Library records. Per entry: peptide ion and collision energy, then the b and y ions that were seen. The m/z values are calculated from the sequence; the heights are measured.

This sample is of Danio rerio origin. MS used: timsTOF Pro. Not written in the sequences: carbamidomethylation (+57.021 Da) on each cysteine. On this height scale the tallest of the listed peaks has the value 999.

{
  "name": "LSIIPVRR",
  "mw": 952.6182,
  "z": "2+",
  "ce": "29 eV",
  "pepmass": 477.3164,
  "x": [201.123, 314.207, 331.220, 427.292, 430.288, 524.344, 527.341, 623.413, 640.425, 753.509, 779.514, 840.541],
  "int": [106, 51, 45, 57, 27, 30, 999, 53, 86, 50, 67, 75],
  "ion": ["b2", "b3", "y2", "b4", "y3", "b5", "y4", "b6", "y5", "y6", "b7", "y7"]
}

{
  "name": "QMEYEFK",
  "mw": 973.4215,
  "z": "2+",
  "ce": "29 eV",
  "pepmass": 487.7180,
  "x": [294.181, 389.149, 423.224, 552.212, 586.287, 715.330, 846.370],
  "int": [796, 721, 851, 166, 999, 426, 185],
  "ion": ["y2", "b3", "y3", "b4", "y4", "y5", "y6"]
}

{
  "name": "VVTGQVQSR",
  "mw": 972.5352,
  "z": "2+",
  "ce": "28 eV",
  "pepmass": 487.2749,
  "x": [199.144, 262.151, 300.192, 357.213, 390.210, 485.272, 489.278, 584.340, 617.337, 674.358, 775.406, 874.474],
  "int": [34, 28, 23, 7, 94, 46, 135, 40, 63, 443, 999, 95],
  "ion": ["b2", "y2", "b3", "b4", "y3", "b5", "y4", "b6", "y5", "y6", "y7", "y8"]
}

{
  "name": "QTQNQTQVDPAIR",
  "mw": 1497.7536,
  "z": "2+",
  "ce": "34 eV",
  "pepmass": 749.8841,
  "x": [358.172, 359.240, 456.293, 472.215, 571.320, 600.274, 670.388, 701.321, 798.447, 899.495, 1027.553, 1141.596, 1269.655],
  "int": [431, 240, 999, 288, 160, 384, 328, 448, 104, 104, 80, 72, 759],
  "ion": ["b3", "y3", "y4", "b4", "y5", "b5", "y6", "b6", "y7", "y8", "y9", "y10", "y11"]
}

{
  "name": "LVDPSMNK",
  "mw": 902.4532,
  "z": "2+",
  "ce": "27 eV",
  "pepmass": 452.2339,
  "x": [261.156, 328.187, 392.196, 479.228, 576.281, 643.312, 691.308, 790.376],
  "int": [717, 243, 192, 628, 999, 423, 500, 628],
  "ion": ["y2", "b3", "y3", "y4", "y5", "b6", "y6", "y7"]
}

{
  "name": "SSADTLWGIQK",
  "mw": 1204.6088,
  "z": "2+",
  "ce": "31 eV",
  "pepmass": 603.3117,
  "x": [246.108, 275.171, 361.135, 388.255, 445.277, 462.183, 575.267, 631.356, 744.440, 761.346, 818.368, 845.488, 960.515, 1031.552, 1118.584],
  "int": [245, 650, 328, 377, 999, 405, 182, 957, 671, 356, 300, 328, 259, 251, 133],
  "ion": ["b3", "y2", "b4", "y3", "y4", "b5", "b6", "y5", "y6", "b7", "b8", "y7", "y8", "y9", "y10"]
}

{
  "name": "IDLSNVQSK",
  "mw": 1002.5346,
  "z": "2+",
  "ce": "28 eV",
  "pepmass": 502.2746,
  "x": [229.118, 342.202, 362.203, 429.234, 461.272, 543.277, 575.315, 642.346, 662.347, 775.431, 857.436, 890.458],
  "int": [250, 138, 184, 224, 413, 285, 571, 224, 999, 918, 46, 708],
  "ion": ["b2", "b3", "y3", "b4", "y4", "b5", "y5", "b6", "y6", "y7", "b8", "y8"]
}

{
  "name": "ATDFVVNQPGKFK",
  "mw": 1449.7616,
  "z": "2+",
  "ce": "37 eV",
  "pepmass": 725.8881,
  "x": [288.119, 294.181, 422.276, 435.187, 479.298, 534.256, 576.350, 633.324, 704.409, 747.367, 818.452, 875.426, 917.520, 1016.589, 1157.595, 1163.657, 1278.684],
  "int": [340, 327, 340, 307, 209, 202, 999, 294, 287, 59, 411, 144, 359, 124, 346, 235, 366],
  "ion": ["b3", "y2", "y3", "b4", "y4", "b5", "y5", "b6", "y6", "b7", "y7", "b8", "y8", "y9", "b11", "y10", "y11"]
}

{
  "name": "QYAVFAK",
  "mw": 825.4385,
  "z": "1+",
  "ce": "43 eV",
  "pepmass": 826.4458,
  "x": [292.129, 363.166, 365.218, 462.235, 464.287, 535.324, 609.303, 680.340, 698.387],
  "int": [291, 999, 788, 348, 662, 674, 205, 308, 325],
  "ion": ["b2", "b3", "y3", "b4", "y4", "y5", "b5", "b6", "y6"]
}

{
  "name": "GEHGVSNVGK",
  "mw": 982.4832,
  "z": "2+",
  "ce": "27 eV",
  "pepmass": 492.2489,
  "x": [204.134, 303.203, 324.130, 381.152, 417.246, 480.220, 504.278, 567.252, 603.346, 660.367, 681.295, 780.363, 797.426, 837.385],
  "int": [109, 167, 234, 355, 289, 414, 430, 192, 255, 999, 276, 238, 150, 196],
  "ion": ["y2", "y3", "b3", "b4", "y4", "b5", "y5", "b6", "y6", "y7", "b7", "b8", "y8", "b9"]
}

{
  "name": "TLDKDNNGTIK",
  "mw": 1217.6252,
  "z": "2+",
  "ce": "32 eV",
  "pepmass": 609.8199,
  "x": [215.139, 260.197, 330.166, 361.245, 418.266, 458.261, 532.309, 573.288, 646.352, 687.331, 761.379, 858.395, 889.474, 959.443, 1004.501, 1072.527],
  "int": [622, 770, 950, 328, 491, 884, 147, 377, 999, 753, 475, 377, 393, 328, 311, 328],
  "ion": ["b2", "y2", "b3", "y3", "y4", "b4", "y5", "b5", "y6", "b6", "y7", "b8", "y8", "b9", "y9", "b10"]
}

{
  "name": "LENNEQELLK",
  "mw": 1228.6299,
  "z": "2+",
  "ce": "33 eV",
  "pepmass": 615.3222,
  "x": [243.134, 260.197, 357.177, 502.324, 600.262, 630.382, 759.425, 873.468, 987.511],
  "int": [646, 842, 274, 607, 431, 999, 196, 627, 744],
  "ion": ["b2", "y2", "b3", "y4", "b5", "y5", "y6", "y7", "y8"]
}

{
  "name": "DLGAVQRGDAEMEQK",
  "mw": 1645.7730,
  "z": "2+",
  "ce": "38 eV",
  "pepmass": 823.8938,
  "x": [229.118, 275.171, 286.140, 357.177, 404.214, 456.245, 535.254, 584.304, 664.297, 735.334, 797.426, 912.453, 1063.484, 1112.533, 1191.542, 1243.574, 1361.648],
  "int": [602, 999, 493, 554, 530, 541, 626, 277, 108, 433, 337, 566, 108, 156, 541, 144, 108],
  "ion": ["b2", "y2", "b3", "b4", "y3", "b5", "y4", "b6", "y5", "y6", "b8", "b9", "y9", "b11", "y10", "b12", "y12"]
}